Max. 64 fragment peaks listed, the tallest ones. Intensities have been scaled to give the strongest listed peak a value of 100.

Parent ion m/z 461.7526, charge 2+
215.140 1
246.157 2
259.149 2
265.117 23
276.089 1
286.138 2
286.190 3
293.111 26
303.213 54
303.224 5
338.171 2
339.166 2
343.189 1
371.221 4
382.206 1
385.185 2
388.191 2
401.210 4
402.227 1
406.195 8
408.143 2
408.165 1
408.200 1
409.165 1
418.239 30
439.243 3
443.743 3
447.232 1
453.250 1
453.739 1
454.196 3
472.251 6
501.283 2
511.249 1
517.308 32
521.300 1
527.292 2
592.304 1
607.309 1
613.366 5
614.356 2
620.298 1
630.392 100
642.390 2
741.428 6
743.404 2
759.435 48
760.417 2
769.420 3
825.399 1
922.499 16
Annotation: y2 (303.213) | y3 (418.239) | y4 (517.308) | y5 (630.392) | y6 (759.435) | b2 (293.111) | b3 (406.195) | y2-NH3 (286.190) | y3-NH3 (401.210) | y5-NH3 (613.366) | y6-H2O (741.428) | a2 (265.117) | parent (922.499)
Top hit: YELVDKR
Assignment confidence: confident
PTMs: none | Chemical formula: C41H67N11O13 | Matched intensity: 83% | Source protein: 4-hydroxyphenylpyruvate dioxygenase (CCNA_02616, A0A0H3CB33) | Position in protein: 272-278 | Taxon: Caulobacter vibrioides | Peptide ends: one end was not made by the enzyme | Residues the ladder does not order: K6-R7

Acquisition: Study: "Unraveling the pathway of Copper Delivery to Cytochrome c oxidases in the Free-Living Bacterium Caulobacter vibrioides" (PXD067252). The sample material stems from Caulobacter vibrioides NA1000. The protease here was trypsin. Note that the instrument was timsTOF Pro.